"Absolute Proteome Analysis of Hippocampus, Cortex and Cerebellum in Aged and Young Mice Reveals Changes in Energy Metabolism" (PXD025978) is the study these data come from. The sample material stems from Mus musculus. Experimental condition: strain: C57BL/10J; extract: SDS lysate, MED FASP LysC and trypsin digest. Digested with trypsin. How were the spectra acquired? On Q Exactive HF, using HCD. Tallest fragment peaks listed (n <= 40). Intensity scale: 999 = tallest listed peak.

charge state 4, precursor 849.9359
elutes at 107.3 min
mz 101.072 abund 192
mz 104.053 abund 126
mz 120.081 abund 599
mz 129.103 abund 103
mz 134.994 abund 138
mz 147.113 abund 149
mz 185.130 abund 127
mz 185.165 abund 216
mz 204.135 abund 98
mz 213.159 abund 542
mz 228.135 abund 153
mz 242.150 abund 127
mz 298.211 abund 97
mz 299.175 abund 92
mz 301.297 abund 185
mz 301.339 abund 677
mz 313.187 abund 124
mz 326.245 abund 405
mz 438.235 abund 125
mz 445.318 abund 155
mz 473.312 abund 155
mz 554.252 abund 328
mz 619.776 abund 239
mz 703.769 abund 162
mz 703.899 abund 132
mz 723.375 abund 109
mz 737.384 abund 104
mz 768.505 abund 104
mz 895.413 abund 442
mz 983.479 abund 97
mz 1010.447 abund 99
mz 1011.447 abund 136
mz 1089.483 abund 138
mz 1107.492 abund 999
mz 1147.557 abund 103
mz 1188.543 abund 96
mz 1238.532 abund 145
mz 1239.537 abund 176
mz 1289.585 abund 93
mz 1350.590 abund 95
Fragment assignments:
y1 147.113
y4 438.235
y9 895.413
y10 1010.447
y11 1107.492
y11++ 554.252
y12 1238.532
y12++ 619.776
b2 213.159
b3 326.245
b4 473.312
b7 768.505
y1-H2O 129.103
y11-H2O 1089.483
a2 185.165
a4 445.318
internal-AL 185.130
internal-VQ 228.135
internal-LQ 242.150
internal-QAL 313.187
immonium Q 101.072
immonium M 104.053
immonium F 120.081
y12 13C 1239.537
Peptide candidates: {"VLIFPVVQQFTEAFVQALQMPDGPTSDSGFK": "probable"}
PTMs: none
Elemental formula: C157H238N36O46S
Theoretical neutral mass: 3395.7112 Da
Error: +1.0 ppm
Share of listed intensity explained: 71%
Cleavages seen: 10 of 30
Source protein: Importin-9 (Ipo9, Q91YE6)
Measured neutral mass: 3395.714 Da